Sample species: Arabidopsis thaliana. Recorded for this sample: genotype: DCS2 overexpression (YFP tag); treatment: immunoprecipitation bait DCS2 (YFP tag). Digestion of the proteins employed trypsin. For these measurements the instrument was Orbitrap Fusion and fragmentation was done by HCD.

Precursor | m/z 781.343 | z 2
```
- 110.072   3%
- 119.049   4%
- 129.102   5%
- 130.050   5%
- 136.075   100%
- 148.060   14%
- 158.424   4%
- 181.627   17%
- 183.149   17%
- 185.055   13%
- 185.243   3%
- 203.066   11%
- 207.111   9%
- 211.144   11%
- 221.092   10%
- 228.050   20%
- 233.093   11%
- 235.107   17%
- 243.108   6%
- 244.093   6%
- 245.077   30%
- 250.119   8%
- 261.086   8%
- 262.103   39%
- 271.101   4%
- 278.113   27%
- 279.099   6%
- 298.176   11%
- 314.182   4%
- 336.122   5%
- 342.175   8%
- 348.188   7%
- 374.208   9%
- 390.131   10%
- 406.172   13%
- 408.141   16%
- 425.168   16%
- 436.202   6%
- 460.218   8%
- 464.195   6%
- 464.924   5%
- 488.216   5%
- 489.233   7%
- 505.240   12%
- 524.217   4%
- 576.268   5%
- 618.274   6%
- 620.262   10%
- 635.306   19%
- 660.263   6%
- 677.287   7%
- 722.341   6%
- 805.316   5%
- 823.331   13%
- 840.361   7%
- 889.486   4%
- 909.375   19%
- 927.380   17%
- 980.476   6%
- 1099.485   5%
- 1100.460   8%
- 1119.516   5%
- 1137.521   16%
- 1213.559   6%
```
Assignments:
- y1 +E, 148.06
- y2 +N, 262.10
- y3 +Y, 425.17
- y5 +PI, 635.31
- y6 +S, 722.34
- b2 +YG, 221.09
- b4 +AN, 406.17
- b5 +V, 505.24
- b6 +D, 620.26
- b7 +G, 677.29
- b8 +Y, 840.36
- b9 +S, 927.38
- b11 +PI, 1137.52
- y1-H2O, 130.05
- y2-H2O, 244.09
- y2-NH3, 245.08
- y3-NH3, 408.14
- y5-NH3, 618.27
- b5-NH3, 488.22
- b7-NH3, 660.26
- b8-NH3, 823.33
- b9-H2O, 909.38
- b11-H2O, 1119.52
- internal PI-CO, 183.15
- internal PI, 211.14
- internal GAN, 243.11
- internal YN-CO, 250.12
- internal YN, 278.11
- internal SPI, 298.18
- internal DGY, 336.12
- internal GANV, 342.18
- internal PIY, 374.21
- Imm-Y, 136.08
Candidate: YGANVDGYSPIYNE, probability 99%
Modified residues: none | Theoretical neutral mass: 1560.6733 Da | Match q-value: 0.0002 | Specificity: one end was not made by the enzyme | Residues whose order the peaks leave open: Y1-G2, A3-N4, P10-I11